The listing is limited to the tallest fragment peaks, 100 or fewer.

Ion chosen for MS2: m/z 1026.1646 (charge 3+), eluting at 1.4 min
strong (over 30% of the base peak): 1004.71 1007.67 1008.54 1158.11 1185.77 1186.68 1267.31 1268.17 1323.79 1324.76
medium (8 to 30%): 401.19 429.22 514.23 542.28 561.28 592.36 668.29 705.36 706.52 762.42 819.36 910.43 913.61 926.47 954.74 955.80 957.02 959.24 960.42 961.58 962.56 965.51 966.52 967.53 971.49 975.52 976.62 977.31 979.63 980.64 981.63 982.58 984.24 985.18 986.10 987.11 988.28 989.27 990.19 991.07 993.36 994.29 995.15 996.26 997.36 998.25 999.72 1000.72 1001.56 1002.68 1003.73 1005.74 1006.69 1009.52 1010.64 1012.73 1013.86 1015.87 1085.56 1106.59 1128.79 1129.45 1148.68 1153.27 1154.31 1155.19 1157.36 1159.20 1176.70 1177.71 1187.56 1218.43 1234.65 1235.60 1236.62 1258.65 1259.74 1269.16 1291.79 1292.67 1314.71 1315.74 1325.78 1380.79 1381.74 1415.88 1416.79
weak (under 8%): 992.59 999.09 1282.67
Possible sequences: {"FPAIIYGGSEAPVAIELDHDQVM(ox)NM(ox)QAK": 0.90}
Elemental formula: C135H210N34O44S2; Mass error: +1.2 ppm; Explained intensity: 20%; Bond coverage: 11 of 27
Ions assigned: y23²⁺ (1268.17); y24²⁺ (1324.76); y21²⁺ (1158.11); b6 (705.36); b23²⁺ (1235.60); b4 (429.22); b5 (542.28); b24²⁺ (1292.67); b19²⁺ (991.07); b11 (1106.59); b7 (762.42); b6 isotope (706.52); y20²⁺ (1129.45); y26²⁺ (1416.79); y8 (981.63); b8 (819.36)

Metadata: Enzyme used for proteolysis: trypsin. The mass spectrometer was LTQ Orbitrap Velos. Fragments were measured at unit resolution, so match them within 0.5 m/z.